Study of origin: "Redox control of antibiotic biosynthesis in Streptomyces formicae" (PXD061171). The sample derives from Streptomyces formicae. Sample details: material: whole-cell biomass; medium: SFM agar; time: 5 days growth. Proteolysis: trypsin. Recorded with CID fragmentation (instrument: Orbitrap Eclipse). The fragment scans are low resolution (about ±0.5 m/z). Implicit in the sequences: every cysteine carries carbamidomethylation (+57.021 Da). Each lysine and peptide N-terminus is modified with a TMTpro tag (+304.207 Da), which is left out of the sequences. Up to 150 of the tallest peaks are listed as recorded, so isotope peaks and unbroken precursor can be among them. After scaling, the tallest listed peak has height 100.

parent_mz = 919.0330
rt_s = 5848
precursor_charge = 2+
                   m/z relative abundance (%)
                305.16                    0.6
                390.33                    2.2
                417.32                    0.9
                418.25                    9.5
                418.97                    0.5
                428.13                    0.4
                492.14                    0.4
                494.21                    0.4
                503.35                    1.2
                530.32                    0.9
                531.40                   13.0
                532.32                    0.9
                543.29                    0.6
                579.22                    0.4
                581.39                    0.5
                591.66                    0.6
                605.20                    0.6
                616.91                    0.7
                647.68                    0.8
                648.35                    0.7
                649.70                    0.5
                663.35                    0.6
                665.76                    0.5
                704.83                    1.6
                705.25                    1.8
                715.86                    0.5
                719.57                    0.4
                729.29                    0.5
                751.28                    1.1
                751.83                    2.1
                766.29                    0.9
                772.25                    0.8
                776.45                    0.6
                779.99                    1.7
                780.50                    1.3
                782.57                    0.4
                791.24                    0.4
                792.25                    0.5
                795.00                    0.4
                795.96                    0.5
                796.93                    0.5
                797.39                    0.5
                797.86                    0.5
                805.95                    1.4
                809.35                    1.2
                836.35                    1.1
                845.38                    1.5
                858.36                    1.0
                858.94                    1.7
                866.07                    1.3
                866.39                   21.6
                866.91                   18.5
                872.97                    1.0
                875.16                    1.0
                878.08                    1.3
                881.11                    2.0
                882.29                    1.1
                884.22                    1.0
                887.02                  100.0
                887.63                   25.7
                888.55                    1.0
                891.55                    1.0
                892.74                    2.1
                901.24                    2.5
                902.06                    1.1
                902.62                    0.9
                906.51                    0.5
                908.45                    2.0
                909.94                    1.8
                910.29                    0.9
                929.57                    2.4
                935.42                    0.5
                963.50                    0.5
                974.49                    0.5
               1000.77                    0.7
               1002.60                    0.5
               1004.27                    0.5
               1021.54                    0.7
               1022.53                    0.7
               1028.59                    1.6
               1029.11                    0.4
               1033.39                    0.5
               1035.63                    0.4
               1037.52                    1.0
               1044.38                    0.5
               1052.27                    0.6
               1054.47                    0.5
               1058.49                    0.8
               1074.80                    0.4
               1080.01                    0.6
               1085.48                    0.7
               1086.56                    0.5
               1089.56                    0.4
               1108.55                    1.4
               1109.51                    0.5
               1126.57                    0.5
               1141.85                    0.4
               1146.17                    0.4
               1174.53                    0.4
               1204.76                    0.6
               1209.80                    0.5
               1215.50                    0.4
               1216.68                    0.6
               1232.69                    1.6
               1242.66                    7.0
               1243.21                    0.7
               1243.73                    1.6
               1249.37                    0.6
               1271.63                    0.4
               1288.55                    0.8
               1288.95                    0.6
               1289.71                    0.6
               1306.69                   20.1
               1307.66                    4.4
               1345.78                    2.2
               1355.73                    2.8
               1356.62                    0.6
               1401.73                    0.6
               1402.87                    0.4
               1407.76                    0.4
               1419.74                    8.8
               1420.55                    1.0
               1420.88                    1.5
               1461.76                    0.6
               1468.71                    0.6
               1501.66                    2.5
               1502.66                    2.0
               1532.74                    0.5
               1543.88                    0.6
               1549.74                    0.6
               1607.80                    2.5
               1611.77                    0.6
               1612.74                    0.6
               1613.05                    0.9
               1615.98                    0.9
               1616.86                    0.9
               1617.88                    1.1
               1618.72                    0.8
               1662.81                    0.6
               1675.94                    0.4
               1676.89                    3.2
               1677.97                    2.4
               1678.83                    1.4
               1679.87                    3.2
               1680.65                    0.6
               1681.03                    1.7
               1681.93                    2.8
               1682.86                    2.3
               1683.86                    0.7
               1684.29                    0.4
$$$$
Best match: LLPTAEVGFLGM(+15.99)IR [high]
Mods: oxidation on M12; Formula: C78[13C]7H142N18[15N]2O22S; Monoisotopic mass: 1836.0504 Da; Precursor mass error: +0.6 ppm; Explained intensity: 18%; Cleavages seen: 4 of 13; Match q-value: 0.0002; Protein: Uracil phosphoribosyltransferase (upp, A0ABY3WU00); Residues: 90-103; Protein's organism: Streptomyces formicae; Observed mass: 1836.051 Da; Residues the ladder does not order: P3-E6, V7-L10, G11-R14
Fragment assignments: 1306.69 -> y12 | 531.40 -> b2 | 418.25 -> b1 | 1419.74 -> y13 | 1307.66 -> y12 iso1 | 929.57 -> b6 | 1345.78 -> b10 | 390.33 -> a1 | 1420.55 -> y13 iso1 | 532.32 -> b2 iso1